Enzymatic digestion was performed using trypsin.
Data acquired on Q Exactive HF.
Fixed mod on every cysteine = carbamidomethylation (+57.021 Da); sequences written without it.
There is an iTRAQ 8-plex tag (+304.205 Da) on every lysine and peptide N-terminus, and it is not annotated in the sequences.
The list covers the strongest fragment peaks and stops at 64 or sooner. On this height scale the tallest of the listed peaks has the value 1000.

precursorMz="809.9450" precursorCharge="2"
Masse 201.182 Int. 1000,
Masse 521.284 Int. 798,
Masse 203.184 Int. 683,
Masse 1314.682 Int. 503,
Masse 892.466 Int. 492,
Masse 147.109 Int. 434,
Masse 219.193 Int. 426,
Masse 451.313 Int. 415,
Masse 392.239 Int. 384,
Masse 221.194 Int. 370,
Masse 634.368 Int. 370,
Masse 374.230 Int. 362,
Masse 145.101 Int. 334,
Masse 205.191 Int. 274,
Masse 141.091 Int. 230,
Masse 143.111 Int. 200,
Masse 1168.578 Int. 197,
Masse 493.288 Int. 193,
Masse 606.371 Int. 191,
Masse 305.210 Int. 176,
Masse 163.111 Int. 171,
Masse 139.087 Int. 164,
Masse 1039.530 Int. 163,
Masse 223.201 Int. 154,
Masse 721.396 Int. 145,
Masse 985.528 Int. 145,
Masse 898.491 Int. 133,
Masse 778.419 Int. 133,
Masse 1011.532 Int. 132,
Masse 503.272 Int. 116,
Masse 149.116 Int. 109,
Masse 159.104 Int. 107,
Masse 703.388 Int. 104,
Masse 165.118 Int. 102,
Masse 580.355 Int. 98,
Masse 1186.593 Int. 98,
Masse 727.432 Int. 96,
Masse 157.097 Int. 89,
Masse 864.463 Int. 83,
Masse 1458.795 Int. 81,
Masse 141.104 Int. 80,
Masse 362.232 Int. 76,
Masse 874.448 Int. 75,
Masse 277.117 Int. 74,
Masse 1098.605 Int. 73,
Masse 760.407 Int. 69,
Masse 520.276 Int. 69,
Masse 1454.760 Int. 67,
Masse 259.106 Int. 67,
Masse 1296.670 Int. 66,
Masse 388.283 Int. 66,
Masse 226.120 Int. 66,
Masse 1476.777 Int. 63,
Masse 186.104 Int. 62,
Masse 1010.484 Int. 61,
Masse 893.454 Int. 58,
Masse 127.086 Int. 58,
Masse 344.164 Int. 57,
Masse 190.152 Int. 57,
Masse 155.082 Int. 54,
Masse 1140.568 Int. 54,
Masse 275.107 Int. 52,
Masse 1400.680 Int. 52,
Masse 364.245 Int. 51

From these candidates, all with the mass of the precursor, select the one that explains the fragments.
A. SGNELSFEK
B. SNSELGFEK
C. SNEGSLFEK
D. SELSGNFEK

Option D: SELSGNFEK.

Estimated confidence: high
Fragment assignments: 521.28 is b2+, 892.47 is b6+, 451.31 is y1+, 392.24 is b1+, 634.37 is b3+, 1168.58 is b8+, 493.29 is a2+, 606.37 is a3+, 305.21 is intact tag, 1039.53 is b7+, 721.40 is b4+, 985.53 is y6+, 898.49 is y5+, 778.42 is b5+, 1011.53 is a7+, 503.27 is b2-H2O+, 703.39 is b4-H2O+, 580.36 is y2+, 727.43 is y3+, 864.46 is a6+, 874.45 is b6-H2O+, 1098.61 is y7+, 760.41 is b5-H2O+, 364.25 is a1+